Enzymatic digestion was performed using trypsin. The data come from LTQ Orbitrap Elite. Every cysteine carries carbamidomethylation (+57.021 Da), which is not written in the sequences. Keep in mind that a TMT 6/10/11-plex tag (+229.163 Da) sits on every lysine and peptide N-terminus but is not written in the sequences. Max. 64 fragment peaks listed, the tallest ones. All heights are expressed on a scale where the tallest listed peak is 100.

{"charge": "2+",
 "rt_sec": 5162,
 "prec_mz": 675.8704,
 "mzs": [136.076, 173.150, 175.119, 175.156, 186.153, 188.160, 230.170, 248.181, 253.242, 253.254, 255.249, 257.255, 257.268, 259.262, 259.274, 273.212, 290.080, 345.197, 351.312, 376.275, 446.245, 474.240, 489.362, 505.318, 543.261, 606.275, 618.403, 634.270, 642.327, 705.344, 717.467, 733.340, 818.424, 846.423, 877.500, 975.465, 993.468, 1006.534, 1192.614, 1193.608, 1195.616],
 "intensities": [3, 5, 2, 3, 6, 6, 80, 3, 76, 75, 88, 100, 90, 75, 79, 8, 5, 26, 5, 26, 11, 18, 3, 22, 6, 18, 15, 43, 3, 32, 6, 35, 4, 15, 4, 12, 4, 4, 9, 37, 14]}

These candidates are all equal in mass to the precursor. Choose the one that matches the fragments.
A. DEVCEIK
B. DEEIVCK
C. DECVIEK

Answer: C
Matching b and y ions: 9 for A, 6 for B and 11 for C.

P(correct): 99%
Peak assignments: 376.275 -> y1 +K, 505.318 -> y2 +E, 618.403 -> y3 +I, 717.467 -> y4 +V, 877.500 -> y5 +C, 345.197 -> b1 +D, 474.240 -> b2 +E, 634.270 -> b3 +C, 733.340 -> b4 +V, 846.423 -> b5 +I, 975.465 -> b6 +E, 446.245 -> a2, 606.275 -> a3, 705.344 -> a4, 818.424 -> a5, 230.170 -> cleaved tag